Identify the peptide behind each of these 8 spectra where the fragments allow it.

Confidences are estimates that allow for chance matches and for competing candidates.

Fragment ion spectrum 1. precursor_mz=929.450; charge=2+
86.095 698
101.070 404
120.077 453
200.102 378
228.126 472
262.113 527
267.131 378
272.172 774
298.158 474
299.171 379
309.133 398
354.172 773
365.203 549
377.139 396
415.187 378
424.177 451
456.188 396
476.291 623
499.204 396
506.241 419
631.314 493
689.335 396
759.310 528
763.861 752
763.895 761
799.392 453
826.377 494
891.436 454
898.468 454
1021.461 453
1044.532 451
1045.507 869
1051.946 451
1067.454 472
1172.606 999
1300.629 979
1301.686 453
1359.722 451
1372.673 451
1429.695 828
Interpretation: not identified

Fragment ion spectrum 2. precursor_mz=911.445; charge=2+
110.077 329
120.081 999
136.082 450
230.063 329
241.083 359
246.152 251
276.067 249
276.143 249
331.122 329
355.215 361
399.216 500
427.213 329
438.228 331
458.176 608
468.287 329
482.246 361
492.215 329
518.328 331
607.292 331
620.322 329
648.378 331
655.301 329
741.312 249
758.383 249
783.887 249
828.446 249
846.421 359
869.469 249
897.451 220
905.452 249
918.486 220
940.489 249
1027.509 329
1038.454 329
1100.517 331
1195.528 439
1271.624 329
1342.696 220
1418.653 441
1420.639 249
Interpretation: no peptide assigned

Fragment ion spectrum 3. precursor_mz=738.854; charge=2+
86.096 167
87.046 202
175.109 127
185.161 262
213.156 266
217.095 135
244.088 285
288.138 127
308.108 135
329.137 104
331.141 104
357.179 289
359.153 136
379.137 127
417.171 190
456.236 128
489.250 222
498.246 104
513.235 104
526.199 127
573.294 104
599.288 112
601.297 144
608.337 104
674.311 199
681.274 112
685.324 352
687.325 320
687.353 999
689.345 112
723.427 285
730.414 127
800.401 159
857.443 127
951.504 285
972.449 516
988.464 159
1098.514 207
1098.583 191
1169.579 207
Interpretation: FC(+57.02)AFGGNPPVTGPR - 0.70
Identified fragments: b2 308.108, b3 379.137, y7 723.427, y10 951.504, y11 1098.583

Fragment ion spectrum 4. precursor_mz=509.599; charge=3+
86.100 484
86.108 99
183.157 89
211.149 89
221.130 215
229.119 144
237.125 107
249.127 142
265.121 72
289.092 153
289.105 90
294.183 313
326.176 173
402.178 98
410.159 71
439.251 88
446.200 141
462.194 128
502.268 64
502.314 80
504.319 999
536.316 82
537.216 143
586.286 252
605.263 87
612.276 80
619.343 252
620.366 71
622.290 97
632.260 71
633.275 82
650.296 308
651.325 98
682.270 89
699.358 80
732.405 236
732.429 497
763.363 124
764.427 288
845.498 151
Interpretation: unknown

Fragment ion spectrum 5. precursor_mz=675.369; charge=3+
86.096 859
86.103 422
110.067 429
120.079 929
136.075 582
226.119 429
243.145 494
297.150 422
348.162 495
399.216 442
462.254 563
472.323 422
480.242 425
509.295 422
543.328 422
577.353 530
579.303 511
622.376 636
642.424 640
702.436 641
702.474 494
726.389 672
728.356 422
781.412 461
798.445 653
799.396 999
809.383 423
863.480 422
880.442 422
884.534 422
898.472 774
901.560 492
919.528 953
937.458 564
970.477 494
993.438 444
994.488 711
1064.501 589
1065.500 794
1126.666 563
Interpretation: not identified

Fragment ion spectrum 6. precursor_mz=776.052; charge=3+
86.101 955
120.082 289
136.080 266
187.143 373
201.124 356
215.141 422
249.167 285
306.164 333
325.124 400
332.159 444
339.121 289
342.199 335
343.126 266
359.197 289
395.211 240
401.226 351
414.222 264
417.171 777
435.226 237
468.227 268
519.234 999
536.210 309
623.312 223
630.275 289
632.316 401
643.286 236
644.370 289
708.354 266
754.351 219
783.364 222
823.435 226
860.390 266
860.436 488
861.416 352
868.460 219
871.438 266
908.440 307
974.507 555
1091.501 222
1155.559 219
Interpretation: VSYLEIYNEEILDLLC(+57.02)PSR - 0.90
Identified fragments: b3-H2O 332.159, y3 359.197, y4 519.234, y5 632.316, y7 860.436, b7 868.460

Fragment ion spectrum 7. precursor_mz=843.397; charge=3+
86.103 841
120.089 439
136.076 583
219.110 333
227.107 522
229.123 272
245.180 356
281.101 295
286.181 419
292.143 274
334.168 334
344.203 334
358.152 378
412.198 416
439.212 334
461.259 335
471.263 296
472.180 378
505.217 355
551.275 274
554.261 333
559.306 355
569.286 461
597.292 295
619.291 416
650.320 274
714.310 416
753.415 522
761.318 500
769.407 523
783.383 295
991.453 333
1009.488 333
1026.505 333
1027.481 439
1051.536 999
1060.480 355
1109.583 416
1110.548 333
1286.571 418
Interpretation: no peptide assigned

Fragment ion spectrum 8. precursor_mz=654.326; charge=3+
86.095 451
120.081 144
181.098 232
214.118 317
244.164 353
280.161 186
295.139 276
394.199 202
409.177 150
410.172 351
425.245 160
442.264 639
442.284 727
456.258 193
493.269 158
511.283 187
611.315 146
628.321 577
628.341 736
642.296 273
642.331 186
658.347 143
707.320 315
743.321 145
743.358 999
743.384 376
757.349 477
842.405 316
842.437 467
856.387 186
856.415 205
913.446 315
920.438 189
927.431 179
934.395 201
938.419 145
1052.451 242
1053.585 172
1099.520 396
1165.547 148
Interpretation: none found

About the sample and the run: The sample is from Homo sapiens. The enzyme used for digestion was trypsin. Which instrument? TripleTOF 5600.